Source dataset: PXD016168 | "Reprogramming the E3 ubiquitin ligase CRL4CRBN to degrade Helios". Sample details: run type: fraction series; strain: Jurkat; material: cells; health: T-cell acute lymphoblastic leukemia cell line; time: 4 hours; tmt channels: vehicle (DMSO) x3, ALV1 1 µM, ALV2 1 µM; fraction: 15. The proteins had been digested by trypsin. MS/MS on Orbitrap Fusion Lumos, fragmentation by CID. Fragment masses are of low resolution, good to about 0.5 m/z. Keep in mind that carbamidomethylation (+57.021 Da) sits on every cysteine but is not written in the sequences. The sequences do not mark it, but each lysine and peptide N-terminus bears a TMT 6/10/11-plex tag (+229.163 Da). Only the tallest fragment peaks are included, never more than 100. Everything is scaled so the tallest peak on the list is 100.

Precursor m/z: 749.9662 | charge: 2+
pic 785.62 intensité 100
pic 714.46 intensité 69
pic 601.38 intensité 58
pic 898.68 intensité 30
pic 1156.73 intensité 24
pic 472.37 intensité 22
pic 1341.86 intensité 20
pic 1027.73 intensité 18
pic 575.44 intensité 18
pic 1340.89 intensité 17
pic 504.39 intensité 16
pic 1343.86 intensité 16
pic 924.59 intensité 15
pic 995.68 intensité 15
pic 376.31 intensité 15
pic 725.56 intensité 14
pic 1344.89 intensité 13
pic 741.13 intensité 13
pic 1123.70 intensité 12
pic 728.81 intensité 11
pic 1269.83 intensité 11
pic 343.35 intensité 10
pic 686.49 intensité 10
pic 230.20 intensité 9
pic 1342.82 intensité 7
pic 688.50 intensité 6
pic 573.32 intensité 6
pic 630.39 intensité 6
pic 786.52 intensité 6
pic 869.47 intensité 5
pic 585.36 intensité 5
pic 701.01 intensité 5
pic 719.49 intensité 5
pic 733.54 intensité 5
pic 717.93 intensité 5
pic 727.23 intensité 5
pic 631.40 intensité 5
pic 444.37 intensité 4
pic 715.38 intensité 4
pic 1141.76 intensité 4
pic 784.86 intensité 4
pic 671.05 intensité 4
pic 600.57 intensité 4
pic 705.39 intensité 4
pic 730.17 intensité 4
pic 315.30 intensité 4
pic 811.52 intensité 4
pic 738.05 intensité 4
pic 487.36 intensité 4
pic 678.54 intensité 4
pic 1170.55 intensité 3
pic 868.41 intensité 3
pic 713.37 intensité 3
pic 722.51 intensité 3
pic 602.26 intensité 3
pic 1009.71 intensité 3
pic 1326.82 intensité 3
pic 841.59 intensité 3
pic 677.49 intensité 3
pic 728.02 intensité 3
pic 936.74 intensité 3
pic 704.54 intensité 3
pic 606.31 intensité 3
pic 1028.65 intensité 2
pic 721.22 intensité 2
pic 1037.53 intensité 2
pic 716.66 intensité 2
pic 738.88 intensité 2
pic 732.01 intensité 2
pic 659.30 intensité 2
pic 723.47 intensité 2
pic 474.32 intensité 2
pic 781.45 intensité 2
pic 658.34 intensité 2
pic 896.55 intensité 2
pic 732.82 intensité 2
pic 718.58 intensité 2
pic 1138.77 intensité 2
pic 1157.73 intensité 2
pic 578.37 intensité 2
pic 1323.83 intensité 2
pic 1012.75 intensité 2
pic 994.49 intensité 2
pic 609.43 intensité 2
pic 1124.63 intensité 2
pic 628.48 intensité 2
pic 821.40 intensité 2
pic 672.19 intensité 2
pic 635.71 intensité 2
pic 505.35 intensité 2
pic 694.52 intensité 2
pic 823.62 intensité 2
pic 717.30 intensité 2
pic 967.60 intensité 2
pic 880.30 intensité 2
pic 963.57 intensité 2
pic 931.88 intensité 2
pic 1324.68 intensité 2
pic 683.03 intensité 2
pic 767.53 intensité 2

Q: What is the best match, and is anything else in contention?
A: LEELPLAQK, 99%

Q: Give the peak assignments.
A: y5 at 785.62 | b4 at 714.46 | b3 at 601.38 | y6 at 898.68 | y8 at 1156.73 | b2 at 472.37 | y7 at 1027.73 | y3 at 575.44 | y2 at 504.39 | b6 at 924.59 | b7 at 995.68 | y1 at 376.31 | precursor-H2O^2 at 741.13 | b8 at 1123.70 | b1 at 343.35 | a4 at 686.49 | y4 at 688.50 | a3 at 573.32 | y5 isotope at 786.52 | a2 at 444.37 | b4 isotope at 715.38 | a1 at 315.30 | b5 at 811.52 | y2-NH3 at 487.36 | b3 isotope at 602.26 | y7-H2O at 1009.71 | y7 isotope at 1028.65 | y8-H2O at 1138.77 | y8 isotope at 1157.73 | b8 isotope at 1124.63 | y2 isotope at 505.35

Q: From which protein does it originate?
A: Cytoplasmic dynein 2 intermediate chain 1 (DYNC2I1, Q8WVS4), residues 405 to 413.

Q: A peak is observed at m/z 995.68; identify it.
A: m/z 995.68 is labelled b7, which refers to the first 7 residues (LEELPLA), charge 1+.